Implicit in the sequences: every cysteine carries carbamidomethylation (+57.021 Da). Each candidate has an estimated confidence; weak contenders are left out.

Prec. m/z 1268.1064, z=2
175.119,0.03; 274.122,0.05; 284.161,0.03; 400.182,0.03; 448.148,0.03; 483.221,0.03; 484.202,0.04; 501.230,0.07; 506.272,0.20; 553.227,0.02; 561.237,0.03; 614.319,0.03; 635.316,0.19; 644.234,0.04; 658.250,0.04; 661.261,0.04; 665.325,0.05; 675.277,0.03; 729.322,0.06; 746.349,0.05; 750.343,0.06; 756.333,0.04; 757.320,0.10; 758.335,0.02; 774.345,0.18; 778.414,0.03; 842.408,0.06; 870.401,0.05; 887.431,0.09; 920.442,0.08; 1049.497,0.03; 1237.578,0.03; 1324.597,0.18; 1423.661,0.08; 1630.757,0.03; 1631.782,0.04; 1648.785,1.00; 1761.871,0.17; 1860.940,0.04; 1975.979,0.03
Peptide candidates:
#1 LCTGENVLPQVSSTEGIDEPSFR - confident
Modifications: only the fixed ones
Precursor error: +0.9 ppm
Explained intensity: 82%
Backbone bonds with an ion: 14 of 22
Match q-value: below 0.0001
Source protein: Cyclophilin-like protein (LtaPh_3632100, A0A640KWL3)
Location: 168-190
Residues whose order the peaks leave open: L1-C2, T3-E5, P9-Q10, S13-T14, G16-I17, P20-F22
Assigned peaks:
175.119,0.03 y1+; 274.122,0.05 b2+; 284.161,0.03 none; 400.182,0.03 int. GENV; 448.148,0.03 int. CTGE; 483.221,0.03 none; 484.202,0.04 none; 501.230,0.07 none; 506.272,0.20 y4+; 553.227,0.02 none; 561.237,0.03 b5+; 614.319,0.03 none; 635.316,0.19 y5+; 644.234,0.04 none; 658.250,0.04 b6-NH3+; 661.261,0.04 none; 665.325,0.05 none; 675.277,0.03 b6+; 729.322,0.06 none; 746.349,0.05 a7+; 750.343,0.06 y6+; 756.333,0.04 b7-H2O+; 757.320,0.10 b7-NH3+; 758.335,0.02 none; 774.345,0.18 b7+; 778.414,0.03 none; 842.408,0.06 none; 870.401,0.05 b8-NH3+; 887.431,0.09 b8+; 920.442,0.08 y8+; 1049.497,0.03 y9+; 1237.578,0.03 y11+; 1324.597,0.18 y12+; 1423.661,0.08 y13+; 1630.757,0.03 y15-H2O+; 1631.782,0.04 none; 1648.785,1.00 y15+; 1761.871,0.17 y16+; 1860.940,0.04 y17+; 1975.979,0.03 none

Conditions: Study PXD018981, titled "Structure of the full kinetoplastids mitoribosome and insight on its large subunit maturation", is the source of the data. Species listed for the study: Leishmania tarentolae and Trypanosoma cruzi cruzi. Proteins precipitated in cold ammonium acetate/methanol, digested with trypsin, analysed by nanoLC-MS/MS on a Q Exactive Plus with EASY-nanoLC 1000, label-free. The proteins had been digested by trypsin.